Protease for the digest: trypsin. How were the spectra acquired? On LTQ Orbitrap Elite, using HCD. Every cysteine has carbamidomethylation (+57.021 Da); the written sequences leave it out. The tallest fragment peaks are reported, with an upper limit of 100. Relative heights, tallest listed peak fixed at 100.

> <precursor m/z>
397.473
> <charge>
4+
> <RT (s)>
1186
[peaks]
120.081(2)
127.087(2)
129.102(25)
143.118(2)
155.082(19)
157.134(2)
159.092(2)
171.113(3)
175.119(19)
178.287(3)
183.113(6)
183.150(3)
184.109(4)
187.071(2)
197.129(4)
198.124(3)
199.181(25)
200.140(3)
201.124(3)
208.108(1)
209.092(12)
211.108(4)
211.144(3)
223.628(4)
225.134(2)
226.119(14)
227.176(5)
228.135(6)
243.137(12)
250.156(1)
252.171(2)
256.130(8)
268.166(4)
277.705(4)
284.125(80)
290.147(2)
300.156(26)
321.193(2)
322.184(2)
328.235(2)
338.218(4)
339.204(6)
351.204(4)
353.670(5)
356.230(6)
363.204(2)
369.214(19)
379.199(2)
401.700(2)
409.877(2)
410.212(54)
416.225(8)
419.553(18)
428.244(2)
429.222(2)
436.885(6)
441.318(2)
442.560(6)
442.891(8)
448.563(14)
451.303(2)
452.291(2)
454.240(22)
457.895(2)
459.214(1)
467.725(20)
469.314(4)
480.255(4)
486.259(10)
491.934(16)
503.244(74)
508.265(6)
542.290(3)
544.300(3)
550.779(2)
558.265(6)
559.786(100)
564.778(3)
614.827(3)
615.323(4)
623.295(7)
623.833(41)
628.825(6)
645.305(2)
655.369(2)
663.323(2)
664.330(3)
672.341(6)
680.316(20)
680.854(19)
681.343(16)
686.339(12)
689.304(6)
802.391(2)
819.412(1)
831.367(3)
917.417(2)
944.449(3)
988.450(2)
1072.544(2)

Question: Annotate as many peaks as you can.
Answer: 175.119: y1; 290.147: y2; 223.628: y3++; 353.670: y5++; 819.412: y6; 410.212: y6++; 467.725: y7++; 503.244: y8++; 559.786: y9++; 623.833: y10++; 416.225: y10+++; 680.854: y11++; 454.240: y11+++; 491.934: y12+++; 227.176: b2; 469.314: b4; 429.222: y3-NH3; 558.265: y4-NH3; 689.304: y5-NH3; 802.391: y6-NH3; 401.700: y6-NH3++; 917.417: y7-NH3; 459.214: y7-NH3++; 988.450: y8-NH3; 550.779: y9-H2O++; 614.827: y10-H2O++; 615.323: y10-NH3++; 672.341: y11-NH3++; 451.303: b4-H2O; 452.291: b4-NH3; 199.181: a2; 441.318: a4; 187.071: AD internal; 200.140: LN-CO internal; 228.135: LN internal; 300.156: LAD internal; 356.230: LNK internal

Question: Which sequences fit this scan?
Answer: LLNKLADLMERDR
Estimated probability: 99%

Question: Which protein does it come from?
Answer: Aldehyde dehydrogenase 1A1 (Aldh1a1, P24549), residues 88 to 100 (other genes whose proteins hold it: 1).

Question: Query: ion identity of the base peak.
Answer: The signal at m/z 559.786 is annotated y9++: the last 9 residues (LADLMERDR), charge 2+.